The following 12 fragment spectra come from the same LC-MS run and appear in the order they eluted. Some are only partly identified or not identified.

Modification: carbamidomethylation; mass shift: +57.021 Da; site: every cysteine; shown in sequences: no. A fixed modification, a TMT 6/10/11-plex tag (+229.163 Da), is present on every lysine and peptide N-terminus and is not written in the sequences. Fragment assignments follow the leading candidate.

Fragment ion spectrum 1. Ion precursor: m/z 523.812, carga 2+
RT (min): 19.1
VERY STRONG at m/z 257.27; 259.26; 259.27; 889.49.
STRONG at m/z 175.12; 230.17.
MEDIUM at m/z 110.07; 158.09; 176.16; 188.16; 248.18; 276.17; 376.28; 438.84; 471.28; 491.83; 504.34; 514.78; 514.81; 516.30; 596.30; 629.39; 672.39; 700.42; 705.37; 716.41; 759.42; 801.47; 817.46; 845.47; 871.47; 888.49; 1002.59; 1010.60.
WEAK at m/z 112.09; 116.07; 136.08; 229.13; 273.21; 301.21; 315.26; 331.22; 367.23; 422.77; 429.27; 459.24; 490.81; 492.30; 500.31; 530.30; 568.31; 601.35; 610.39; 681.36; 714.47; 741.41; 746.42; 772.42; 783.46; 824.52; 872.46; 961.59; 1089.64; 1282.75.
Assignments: 175.12 (y_1); 746.42 (y_7); 301.21 (b_1); 429.27 (b_2); 500.31 (b_3); 601.35 (b_4); 672.39 (b_5); 759.42 (b_6); 158.09 (y_1-NH3); 530.30 (y_5-NH3); 741.41 (b_6-H2O); 273.21 (a_1); 514.81 (precursor-H2O²⁺); 112.09 (imm R-NH3); 230.17 (whole tag)
Matches:
1. AQATASIR 90%
Calculated mass: 1045.6083 Da
Share of listed intensity explained: 18%
Backbone bonds with an ion: 7 of 7
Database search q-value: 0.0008

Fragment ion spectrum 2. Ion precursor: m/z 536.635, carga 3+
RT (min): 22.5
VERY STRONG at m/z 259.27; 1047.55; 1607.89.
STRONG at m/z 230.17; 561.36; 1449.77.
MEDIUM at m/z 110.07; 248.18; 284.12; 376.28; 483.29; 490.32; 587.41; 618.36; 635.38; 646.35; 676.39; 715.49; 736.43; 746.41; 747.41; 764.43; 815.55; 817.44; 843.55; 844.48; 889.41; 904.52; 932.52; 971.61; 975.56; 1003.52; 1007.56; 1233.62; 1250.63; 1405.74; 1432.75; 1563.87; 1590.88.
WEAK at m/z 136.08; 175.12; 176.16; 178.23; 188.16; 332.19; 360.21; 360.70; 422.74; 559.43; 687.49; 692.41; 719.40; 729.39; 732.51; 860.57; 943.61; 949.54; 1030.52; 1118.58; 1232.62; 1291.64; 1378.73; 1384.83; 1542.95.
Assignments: 376.28 (y_1); 490.32 (y_2); 561.36 (y_3); 676.39 (y_4); 844.48 (y_6); 422.74 (y_6²⁺); 332.19 (b_4²⁺); 764.43 (b_5); 932.52 (b_7); 1047.55 (b_8); 1118.58 (b_9); 1232.62 (b_10); 483.29 (b_3-NH3); 646.35 (b_4-NH3); 746.41 (b_5-H2O); 1030.52 (b_8-NH3); 736.43 (a_5); 904.52 (a_7); 1607.89 (precursor); 284.12 (internal PAD); 136.08 (imm Y); 230.17 (whole tag)
Matches:
1. GRGYTPADANK 99%
Calculated mass: 1606.8833 Da
Share of listed intensity explained: 48%
Backbone bonds with an ion: 6 of 10
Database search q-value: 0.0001

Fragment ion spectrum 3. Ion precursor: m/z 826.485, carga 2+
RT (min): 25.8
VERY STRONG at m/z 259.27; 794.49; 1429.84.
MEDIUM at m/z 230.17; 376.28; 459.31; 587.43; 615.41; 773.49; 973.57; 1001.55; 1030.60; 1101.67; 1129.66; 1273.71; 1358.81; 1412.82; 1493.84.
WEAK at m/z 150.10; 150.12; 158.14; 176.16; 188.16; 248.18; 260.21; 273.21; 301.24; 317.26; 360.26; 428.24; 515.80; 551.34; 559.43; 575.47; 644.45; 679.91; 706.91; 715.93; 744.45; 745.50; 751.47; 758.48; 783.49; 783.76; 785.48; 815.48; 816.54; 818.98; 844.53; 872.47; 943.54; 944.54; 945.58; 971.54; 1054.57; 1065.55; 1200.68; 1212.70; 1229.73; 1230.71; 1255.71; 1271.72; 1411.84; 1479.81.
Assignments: 376.28 (y_1); 1065.55 (y_8); 587.43 (b_1); 644.45 (b_2); 773.49 (b_3); 844.53 (b_4); 973.57 (b_5); 1030.60 (b_6); 515.80 (b_6²⁺); 1129.66 (b_7); 459.31 (y_2-CH4SO); 615.41 (y_4-CH4SO); 744.45 (y_5-CH4SO); 815.48 (y_6-CH4SO); 1001.55 (y_8-CH4SO); 1212.70 (b_8-CH4SO); 559.43 (a_1); 745.50 (a_3); 816.54 (a_4); 945.58 (a_5); 1101.67 (a_7); 794.49 (precursor-CH4SO²⁺); 230.17 (whole tag)
Matches:
1. KGEAEGVM[+15.9949]K 90%
Calculated mass: 1650.9583 Da
Share of listed intensity explained: 47%
Backbone bonds with an ion: 8 of 8
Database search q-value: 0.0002

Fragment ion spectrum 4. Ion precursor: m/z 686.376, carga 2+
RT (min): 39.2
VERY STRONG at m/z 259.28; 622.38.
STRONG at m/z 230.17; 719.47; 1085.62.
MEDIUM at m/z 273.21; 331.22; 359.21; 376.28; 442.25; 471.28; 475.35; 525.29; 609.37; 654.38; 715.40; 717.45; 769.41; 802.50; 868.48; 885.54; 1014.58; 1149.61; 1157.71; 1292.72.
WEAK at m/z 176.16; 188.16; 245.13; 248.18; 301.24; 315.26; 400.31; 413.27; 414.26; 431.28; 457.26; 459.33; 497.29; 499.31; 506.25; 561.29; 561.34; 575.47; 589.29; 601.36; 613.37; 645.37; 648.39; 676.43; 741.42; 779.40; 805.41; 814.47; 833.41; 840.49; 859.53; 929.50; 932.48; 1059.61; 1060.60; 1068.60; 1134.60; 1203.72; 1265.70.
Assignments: 376.28 (y_1); 475.35 (y_2); 719.47 (y_4); 359.21 (b_1); 506.25 (b_2); 802.50 (y_5-CH4SO); 442.25 (b_2-CH4SO); 589.29 (b_3-CH4SO); 833.41 (b_5-CH4SO); 932.48 (b_6-CH4SO); 331.22 (a_1); 654.38 (precursor-CH4SO²⁺); 230.17 (whole tag)
Matches:
1. EM[+15.9949]M[+15.9949]PFVK 99%
Calculated mass: 1370.7344 Da
Share of listed intensity explained: 28%
Backbone bonds with an ion: 5 of 6
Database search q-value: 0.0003

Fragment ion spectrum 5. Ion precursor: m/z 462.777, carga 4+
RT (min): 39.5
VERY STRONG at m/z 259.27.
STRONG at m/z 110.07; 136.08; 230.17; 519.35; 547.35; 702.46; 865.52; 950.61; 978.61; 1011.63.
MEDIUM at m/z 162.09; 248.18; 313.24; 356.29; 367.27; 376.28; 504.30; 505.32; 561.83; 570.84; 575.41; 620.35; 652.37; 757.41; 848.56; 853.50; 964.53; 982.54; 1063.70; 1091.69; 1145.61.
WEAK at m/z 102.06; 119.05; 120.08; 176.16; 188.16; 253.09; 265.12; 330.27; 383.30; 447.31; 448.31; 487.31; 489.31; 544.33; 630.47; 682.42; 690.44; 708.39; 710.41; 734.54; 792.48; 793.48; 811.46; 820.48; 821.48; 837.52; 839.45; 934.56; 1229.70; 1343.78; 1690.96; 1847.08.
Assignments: 376.28 (y_1); 505.32 (y_2); 620.35 (y_3); 757.41 (y_4); 702.46 (b_2); 865.52 (b_3); 978.61 (b_4); 1091.69 (b_5); 1343.78 (b_7); 487.31 (y_2-H2O); 837.52 (a_3); 950.61 (a_4); 1063.70 (a_5); 102.06 (imm E); 110.07 (imm H); 136.08 (imm Y); 230.17 (whole tag)
Matches:
1. KDYLIHDEK 99%
Calculated mass: 1847.0761 Da
Share of listed intensity explained: 48%
Backbone bonds with an ion: 7 of 8
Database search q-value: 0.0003

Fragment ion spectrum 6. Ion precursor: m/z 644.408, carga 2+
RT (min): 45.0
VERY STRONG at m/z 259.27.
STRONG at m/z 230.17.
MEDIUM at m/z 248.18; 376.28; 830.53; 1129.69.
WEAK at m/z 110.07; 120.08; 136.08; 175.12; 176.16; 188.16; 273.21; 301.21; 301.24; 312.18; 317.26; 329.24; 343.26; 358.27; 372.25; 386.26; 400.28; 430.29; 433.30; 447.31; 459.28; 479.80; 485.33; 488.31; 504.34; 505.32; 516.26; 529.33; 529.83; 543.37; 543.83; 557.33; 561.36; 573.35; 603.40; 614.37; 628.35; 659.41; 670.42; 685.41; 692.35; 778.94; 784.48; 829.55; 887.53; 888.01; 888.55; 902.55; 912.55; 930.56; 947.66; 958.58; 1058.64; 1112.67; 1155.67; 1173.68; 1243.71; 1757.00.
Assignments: 376.28 (y_1); 433.30 (y_2); 504.34 (y_3); 603.40 (y_4); 902.55 (y_7); 386.26 (b_2); 485.33 (b_3); 614.37 (b_4); 685.41 (b_5); 784.48 (b_6); 912.55 (b_8); 358.27 (a_2); 230.17 (whole tag)
Matches:
1. GVVEAVAGK 85%
Calculated mass: 1286.7964 Da
Share of listed intensity explained: 21%
Backbone bonds with an ion: 7 of 8
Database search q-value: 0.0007

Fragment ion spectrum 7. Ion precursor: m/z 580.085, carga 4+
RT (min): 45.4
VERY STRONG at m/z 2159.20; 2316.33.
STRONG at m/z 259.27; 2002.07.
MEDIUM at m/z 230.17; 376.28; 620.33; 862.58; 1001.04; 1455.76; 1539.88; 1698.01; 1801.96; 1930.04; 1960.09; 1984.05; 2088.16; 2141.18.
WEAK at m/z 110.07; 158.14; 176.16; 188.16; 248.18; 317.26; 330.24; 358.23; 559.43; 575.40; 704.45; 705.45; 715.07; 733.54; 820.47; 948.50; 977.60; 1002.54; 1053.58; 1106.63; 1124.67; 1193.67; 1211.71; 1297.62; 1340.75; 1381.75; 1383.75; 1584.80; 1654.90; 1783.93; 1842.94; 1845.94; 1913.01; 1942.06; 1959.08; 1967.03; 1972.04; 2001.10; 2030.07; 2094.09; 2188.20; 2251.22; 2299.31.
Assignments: 376.28 (y_1); 733.54 (y_2); 862.58 (y_3); 977.60 (y_4); 1124.67 (y_5); 1211.71 (y_6); 1698.01 (y_8); 358.23 (b_1); 620.33 (b_3); 1106.63 (b_5); 1193.67 (b_6); 1455.76 (b_8); 1584.80 (b_9); 1942.06 (b_10); 330.24 (a_1); 230.17 (whole tag)
Matches:
1. QFDKESFDEKK 90%
Calculated mass: 2316.3137 Da
Share of listed intensity explained: 15%
Backbone bonds with an ion: 8 of 10
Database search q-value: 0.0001

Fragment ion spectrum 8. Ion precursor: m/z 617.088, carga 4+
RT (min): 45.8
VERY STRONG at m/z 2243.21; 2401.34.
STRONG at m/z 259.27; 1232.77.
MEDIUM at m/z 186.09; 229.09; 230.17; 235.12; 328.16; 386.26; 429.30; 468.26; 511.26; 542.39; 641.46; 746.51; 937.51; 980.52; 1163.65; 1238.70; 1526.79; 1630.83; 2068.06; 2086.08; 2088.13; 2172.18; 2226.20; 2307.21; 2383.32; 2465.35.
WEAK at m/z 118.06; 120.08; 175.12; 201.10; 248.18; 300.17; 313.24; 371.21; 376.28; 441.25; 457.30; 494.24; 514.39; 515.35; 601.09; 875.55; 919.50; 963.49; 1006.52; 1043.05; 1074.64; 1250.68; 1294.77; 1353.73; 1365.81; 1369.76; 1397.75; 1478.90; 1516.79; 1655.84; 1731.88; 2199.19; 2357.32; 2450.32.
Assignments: 175.12 (y_1); 746.51 (y_4); 875.55 (y_5); 1238.70 (y_8); 1353.73 (y_9); 1516.79 (y_10); 1630.83 (y_11); 1731.88 (y_12); 515.35 (y_2-NH3); 1163.65 (b_6-CH4SO); 1250.68 (b_7-CH4SO); 1397.75 (b_8-CH4SO); 1526.79 (b_9-CH4SO); 1655.84 (b_10-CH4SO); 601.09 (precursor-CH4SO⁴⁺); 2465.35 (precursor); 120.08 (imm F); 230.17 (whole tag)
Matches:
1. M[+15.9949]KTNYDSFEETIKR 90%
Calculated mass: 2464.3240 Da
Share of listed intensity explained: 17%
Backbone bonds with an ion: 8 of 13
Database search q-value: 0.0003

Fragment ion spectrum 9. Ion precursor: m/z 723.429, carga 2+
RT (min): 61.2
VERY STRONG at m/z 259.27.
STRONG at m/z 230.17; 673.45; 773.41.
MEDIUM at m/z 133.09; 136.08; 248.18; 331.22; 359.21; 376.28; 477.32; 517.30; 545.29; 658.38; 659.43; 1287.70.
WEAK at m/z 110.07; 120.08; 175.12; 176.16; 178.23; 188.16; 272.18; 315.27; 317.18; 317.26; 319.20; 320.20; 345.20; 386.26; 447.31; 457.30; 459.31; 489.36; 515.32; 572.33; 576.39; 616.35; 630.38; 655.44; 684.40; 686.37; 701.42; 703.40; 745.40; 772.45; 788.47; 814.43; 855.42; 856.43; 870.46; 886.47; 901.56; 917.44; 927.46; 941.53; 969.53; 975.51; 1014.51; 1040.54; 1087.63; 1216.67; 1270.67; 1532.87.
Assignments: 376.28 (y_1); 477.32 (y_2); 576.39 (y_3); 673.45 (y_4); 788.47 (y_5); 901.56 (y_6); 1087.63 (y_7); 359.21 (b_1); 545.29 (b_2); 658.38 (b_3); 773.41 (b_4); 870.46 (b_5); 969.53 (b_6); 459.31 (y_2-H2O); 655.44 (y_4-H2O); 331.22 (a_1); 517.30 (a_2); 630.38 (a_3); 941.53 (a_6); 230.17 (whole tag)
Matches:
1. EWIDPVTK 90%
Calculated mass: 1444.8332 Da
Share of listed intensity explained: 50%
Backbone bonds with an ion: 7 of 7
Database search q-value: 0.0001

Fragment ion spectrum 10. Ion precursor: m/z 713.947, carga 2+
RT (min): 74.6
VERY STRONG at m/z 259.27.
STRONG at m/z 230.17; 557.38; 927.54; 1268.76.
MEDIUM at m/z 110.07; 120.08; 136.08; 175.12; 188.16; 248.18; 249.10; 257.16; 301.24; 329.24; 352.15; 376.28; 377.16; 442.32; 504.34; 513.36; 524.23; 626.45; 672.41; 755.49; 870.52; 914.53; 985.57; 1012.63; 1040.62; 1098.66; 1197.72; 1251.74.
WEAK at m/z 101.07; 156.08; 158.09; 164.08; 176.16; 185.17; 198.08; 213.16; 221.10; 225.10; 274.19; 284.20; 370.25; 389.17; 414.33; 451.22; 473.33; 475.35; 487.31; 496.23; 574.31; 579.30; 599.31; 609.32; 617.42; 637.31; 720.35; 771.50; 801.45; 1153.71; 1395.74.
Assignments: 175.12 (y_1); 274.19 (y_2); 557.38 (y_5); 672.41 (y_6); 801.45 (y_7); 914.53 (y_8); 985.57 (y_9); 1098.66 (y_10); 329.24 (b_1); 442.32 (b_2); 513.36 (b_3); 626.45 (b_4); 755.49 (b_5); 870.52 (b_6); 927.54 (b_7); 1040.62 (b_8); 1153.71 (b_9); 158.09 (y_1-NH3); 257.16 (y_2-NH3); 370.25 (y_3-NH3); 301.24 (a_1); 414.33 (a_2); 1012.63 (a_8); 185.17 (internal IV-CO); 213.16 (internal IV); 284.20 (internal GII); 230.17 (whole tag)
Matches:
1. VIAIEDGIIVR 99%
Calculated mass: 1425.8758 Da
Share of listed intensity explained: 51%
Backbone bonds with an ion: 10 of 10
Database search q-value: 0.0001

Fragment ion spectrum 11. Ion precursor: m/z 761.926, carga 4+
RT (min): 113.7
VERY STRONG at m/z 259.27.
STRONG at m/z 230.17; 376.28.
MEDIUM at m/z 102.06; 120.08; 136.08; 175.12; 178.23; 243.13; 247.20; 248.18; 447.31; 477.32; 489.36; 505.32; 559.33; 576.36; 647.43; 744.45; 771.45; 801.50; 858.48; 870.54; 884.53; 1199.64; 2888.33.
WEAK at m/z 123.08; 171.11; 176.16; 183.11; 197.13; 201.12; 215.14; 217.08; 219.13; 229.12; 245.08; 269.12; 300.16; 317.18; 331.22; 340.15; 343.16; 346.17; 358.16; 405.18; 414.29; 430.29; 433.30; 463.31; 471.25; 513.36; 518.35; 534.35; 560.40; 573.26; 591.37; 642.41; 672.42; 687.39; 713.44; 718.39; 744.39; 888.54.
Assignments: 376.28 (y_1); 489.36 (y_2); 801.50 (y_5); 888.54 (y_6); 414.29 (b_2); 513.36 (b_3); 642.41 (b_4); 771.45 (b_5); 884.53 (b_6); 1199.64 (b_9); 858.48 (y_13-NH3²⁺); 300.16 (internal ADL); 340.15 (internal VEE-H2O); 358.16 (internal VEE); 471.25 (internal LVEE); 102.06 (imm E); 120.08 (imm F); 230.17 (whole tag)
Matches:
1. ALVEELEADLLIFNDELSPSQLK 90%
Calculated mass: 3043.6735 Da
Share of listed intensity explained: 35%
Backbone bonds with an ion: 10 of 22
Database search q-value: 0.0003

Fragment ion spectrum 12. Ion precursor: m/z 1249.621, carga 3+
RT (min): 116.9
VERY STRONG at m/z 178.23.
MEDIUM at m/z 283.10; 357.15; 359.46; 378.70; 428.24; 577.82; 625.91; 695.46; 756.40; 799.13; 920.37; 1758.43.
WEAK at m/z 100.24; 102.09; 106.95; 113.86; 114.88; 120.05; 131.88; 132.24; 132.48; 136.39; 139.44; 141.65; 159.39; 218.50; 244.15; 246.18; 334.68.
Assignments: 756.40 (b_5); 378.70 (b_5²⁺); 428.24 (b_6²⁺); 577.82 (b_8²⁺)
Matches:
1. GQFGHVWIEFEPNEEGAGFEFENAIVGGVVPR 60%

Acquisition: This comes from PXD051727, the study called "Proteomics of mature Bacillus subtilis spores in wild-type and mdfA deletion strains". The sample derives from Bacillus subtilis PY79. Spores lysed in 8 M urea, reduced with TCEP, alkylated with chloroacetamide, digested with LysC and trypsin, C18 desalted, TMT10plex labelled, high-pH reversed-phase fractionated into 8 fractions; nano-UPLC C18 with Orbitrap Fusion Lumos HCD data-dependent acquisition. Sample conditions: strain: PY79; material: mature spores; extract: high pH reversed-phase peptide fraction; fraction: 4. Digestion protease: trypsin.